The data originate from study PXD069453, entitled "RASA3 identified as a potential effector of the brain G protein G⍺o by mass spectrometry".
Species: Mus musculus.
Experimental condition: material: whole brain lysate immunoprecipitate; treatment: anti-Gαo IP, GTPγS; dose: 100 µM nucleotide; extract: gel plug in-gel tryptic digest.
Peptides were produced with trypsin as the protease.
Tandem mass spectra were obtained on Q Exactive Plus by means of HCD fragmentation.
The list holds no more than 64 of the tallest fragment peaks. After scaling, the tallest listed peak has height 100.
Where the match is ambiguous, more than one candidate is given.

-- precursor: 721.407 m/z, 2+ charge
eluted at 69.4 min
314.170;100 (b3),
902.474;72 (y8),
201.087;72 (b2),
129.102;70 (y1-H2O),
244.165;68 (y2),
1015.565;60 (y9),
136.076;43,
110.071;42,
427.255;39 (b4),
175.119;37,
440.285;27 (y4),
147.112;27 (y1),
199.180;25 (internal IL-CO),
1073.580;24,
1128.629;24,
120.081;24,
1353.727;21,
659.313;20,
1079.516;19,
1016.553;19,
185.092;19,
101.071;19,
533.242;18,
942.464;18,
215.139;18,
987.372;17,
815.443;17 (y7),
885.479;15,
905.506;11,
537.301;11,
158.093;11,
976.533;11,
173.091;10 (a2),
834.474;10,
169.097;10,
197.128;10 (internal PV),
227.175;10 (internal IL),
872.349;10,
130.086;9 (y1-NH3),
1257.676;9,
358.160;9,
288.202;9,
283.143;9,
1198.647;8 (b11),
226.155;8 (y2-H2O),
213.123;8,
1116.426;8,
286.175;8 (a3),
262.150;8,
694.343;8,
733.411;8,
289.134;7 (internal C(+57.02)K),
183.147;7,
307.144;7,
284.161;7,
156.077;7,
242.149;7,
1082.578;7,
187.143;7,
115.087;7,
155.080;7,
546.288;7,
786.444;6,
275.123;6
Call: AEILLSSC(+57.02)KPVPK (almost certain, 99%)
Modifications: carbamidomethylation on C8
Theoretical neutral mass: 1440.8010 Da
Intensity explained: 51%
Backbone bonds with an ion: 8 of 12
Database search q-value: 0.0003
Protein's organism: Mus musculus